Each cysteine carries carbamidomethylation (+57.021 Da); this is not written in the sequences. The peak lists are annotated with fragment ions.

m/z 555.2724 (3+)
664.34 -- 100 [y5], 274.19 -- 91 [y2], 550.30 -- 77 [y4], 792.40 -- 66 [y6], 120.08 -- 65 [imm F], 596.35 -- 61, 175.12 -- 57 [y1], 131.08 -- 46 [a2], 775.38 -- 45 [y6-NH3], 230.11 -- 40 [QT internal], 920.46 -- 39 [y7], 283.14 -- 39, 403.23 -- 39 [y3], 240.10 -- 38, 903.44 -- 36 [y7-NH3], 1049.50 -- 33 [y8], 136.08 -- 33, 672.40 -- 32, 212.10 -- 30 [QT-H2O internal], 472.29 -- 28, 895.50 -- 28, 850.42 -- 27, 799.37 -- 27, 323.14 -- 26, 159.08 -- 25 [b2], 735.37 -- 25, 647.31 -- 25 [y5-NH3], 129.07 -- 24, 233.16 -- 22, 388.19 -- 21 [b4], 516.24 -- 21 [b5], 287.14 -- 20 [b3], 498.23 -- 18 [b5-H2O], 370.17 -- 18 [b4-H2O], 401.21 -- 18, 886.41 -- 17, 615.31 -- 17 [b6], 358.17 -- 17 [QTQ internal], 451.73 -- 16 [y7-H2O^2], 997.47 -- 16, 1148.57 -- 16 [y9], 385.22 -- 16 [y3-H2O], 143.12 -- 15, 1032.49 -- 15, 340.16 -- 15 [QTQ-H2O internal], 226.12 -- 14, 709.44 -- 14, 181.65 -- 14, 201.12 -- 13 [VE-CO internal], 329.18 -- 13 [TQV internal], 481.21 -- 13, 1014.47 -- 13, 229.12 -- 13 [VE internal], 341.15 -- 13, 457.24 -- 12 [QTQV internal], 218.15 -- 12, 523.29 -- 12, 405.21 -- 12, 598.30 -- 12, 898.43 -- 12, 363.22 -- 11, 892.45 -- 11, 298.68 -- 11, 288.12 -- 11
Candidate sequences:
1. SAQTQVEQQNFEVR [99%]
Mods: none; Chemical formula: C69H110N22O26; Theoretical neutral mass: 1662.7962 Da; Observed mass: 1662.795 Da

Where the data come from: Species: Mycobacterium tuberculosis H37Rv. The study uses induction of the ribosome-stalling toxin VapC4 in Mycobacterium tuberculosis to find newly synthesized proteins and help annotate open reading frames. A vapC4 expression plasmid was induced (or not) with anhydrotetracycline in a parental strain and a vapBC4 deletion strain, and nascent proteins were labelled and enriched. The proteins had been digested by trypsin. Note that the instrument was Orbitrap Eclipse.